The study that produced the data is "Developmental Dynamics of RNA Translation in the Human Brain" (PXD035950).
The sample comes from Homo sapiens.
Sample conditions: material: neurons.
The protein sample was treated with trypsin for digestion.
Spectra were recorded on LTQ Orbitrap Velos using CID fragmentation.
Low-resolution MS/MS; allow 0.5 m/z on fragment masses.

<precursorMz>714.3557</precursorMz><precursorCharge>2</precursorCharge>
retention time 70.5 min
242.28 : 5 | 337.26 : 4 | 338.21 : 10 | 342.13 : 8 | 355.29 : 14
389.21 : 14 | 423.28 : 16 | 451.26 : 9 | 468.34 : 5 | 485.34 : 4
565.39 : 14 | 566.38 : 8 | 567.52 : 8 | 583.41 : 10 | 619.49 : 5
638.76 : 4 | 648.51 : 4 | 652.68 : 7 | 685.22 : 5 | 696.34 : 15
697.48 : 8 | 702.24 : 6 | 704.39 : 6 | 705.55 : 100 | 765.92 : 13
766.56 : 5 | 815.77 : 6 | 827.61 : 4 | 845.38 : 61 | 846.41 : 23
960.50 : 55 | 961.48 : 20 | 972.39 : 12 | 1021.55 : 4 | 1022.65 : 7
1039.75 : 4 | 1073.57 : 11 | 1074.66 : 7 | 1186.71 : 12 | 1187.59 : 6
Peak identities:
y3	389.21
y5	619.49
y7	845.38
y7^2+	423.28
y8	960.50
y9	1073.57
y10	1186.71
b2	242.28
b3	355.29
b4	468.34
b5	583.41
b9	1039.75
b3-18	337.26
b3-17	338.21
b4-17	451.26
b5-18	565.39
b9-18	1021.55
b9-17	1022.65
parent-18^2+	705.55
y7 iso1	846.41
y8 iso1	961.48
y9 iso1	1074.66
y10 iso1	1187.59
Possible sequences: {"QLLIDPEDDVRD": 0.99}
Modified residues: none; Calculated monoisotopic mass: 1426.6940 Da; Matched intensity: 77%; Backbone bonds with an ion: 6 of 11; Termini: one end was not made by the enzyme